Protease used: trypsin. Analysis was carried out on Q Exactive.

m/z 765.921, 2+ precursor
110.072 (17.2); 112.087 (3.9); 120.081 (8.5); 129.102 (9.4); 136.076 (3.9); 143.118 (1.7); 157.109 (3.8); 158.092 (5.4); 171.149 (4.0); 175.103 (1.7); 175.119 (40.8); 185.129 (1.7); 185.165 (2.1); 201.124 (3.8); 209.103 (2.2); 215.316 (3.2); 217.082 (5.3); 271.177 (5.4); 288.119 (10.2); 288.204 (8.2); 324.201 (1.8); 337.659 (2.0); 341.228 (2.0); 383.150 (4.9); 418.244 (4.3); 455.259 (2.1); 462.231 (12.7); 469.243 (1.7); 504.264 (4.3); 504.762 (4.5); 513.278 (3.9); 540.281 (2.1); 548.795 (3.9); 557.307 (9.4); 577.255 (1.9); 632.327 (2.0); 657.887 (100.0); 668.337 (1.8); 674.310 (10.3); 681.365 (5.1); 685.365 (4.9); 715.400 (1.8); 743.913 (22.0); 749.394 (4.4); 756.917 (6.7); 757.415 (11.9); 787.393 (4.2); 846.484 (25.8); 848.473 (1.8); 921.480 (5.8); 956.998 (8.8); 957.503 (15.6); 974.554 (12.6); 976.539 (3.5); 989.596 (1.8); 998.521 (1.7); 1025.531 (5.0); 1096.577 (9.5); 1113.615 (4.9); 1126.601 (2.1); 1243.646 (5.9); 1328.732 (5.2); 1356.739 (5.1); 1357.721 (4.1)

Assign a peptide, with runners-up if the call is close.
TDALRQPATAAFLR - 99%

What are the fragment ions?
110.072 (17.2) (?); 112.087 (3.9) (imm(R-NH3)); 120.081 (8.5) (imm(F)); 129.102 (9.4) (?); 136.076 (3.9) (?); 143.118 (1.7) (?); 157.109 (3.8) (y1-H2O+); 158.092 (5.4) (y1-NH3+); 171.149 (4.0) (?); 175.103 (1.7) (?); 175.119 (40.8) (y1+); 185.129 (1.7) (int(AL)); 185.165 (2.1) (?); 201.124 (3.8) (?); 209.103 (2.2) (?); 215.316 (3.2) (?); 217.082 (5.3) (b2+); 271.177 (5.4) (y2-NH3+); 288.119 (10.2) (b3+); 288.204 (8.2) (y2+); 324.201 (1.8) (?); 337.659 (2.0) (?); 341.228 (2.0) (int(ALR)); 383.150 (4.9) (?); 418.244 (4.3) (y3-NH3+); 455.259 (2.1) (?); 462.231 (12.7) (?); 469.243 (1.7) (b9-NH3++); 504.264 (4.3) (b10-H2O++); 504.762 (4.5) (b10-NH3++); 513.278 (3.9) (b10++); 540.281 (2.1) (b5-NH3+); 548.795 (3.9) (b11++); 557.307 (9.4) (b5+); 577.255 (1.9) (?); 632.327 (2.0) (?); 657.887 (100.0) (y12++); 668.337 (1.8) (b6-NH3+); 674.310 (10.3) (?); 681.365 (5.1) (?); 685.365 (4.9) (b6+); 715.400 (1.8) (y13++); 743.913 (22.0) (?); 749.394 (4.4) (?); 756.917 (6.7) (precursor-H2O++); 757.415 (11.9) (precursor-NH3++); 787.393 (4.2) (?); 846.484 (25.8) (y8+); 848.473 (1.8) (?); 921.480 (5.8) (?); 956.998 (8.8) (?); 957.503 (15.6) (?); 974.554 (12.6) (y9+); 976.539 (3.5) (?); 989.596 (1.8) (?); 998.521 (1.7) (?); 1025.531 (5.0) (b10+); 1096.577 (9.5) (b11+); 1113.615 (4.9) (y10-NH3+); 1126.601 (2.1) (?); 1243.646 (5.9) (b12+); 1328.732 (5.2) (a13+); 1356.739 (5.1) (b13+); 1357.721 (4.1) (?)

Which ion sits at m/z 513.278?
m/z 513.278 is assigned as b10++, that is, the first 10 residues (TDALRQPATA), charge 2+.